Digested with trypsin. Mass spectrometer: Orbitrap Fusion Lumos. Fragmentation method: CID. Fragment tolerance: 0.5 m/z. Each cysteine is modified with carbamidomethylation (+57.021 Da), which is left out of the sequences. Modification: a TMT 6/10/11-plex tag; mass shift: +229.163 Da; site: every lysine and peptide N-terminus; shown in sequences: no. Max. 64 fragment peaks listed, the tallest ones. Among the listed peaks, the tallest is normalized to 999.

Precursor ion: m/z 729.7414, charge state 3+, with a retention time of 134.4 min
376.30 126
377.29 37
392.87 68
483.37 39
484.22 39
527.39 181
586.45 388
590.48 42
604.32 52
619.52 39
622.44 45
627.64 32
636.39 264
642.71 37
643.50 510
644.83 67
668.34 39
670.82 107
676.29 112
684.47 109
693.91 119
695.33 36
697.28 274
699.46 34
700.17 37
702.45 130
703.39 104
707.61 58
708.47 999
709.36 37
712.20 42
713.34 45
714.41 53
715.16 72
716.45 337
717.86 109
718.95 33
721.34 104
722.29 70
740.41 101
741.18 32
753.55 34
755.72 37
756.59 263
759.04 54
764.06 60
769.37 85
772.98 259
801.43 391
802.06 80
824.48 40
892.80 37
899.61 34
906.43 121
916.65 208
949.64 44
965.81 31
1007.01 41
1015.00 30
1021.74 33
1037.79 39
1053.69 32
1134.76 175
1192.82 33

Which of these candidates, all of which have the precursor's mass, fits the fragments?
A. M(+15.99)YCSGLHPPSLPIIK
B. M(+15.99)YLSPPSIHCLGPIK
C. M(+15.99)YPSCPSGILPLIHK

Selected: B, M(+15.99)YLSPPSIHCLGPIK. Looking at matched b and y ions, we get 8 for A, 18 for B and 6 for C.

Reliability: confident
Fragment annotation: {"y1": 376.30, "y7++": 527.39, "y3": 586.45, "b9++": 636.39, "y4": 643.50, "y10++": 676.29, "b10++": 716.45, "b4": 740.41, "y5": 756.59, "b11++": 772.98, "b12++": 801.43, "y13++": 824.48, "y6-NH3": 899.61, "b14++ or y14++": 906.43, "y6": 916.65, "y7": 1053.69, "b8": 1134.76}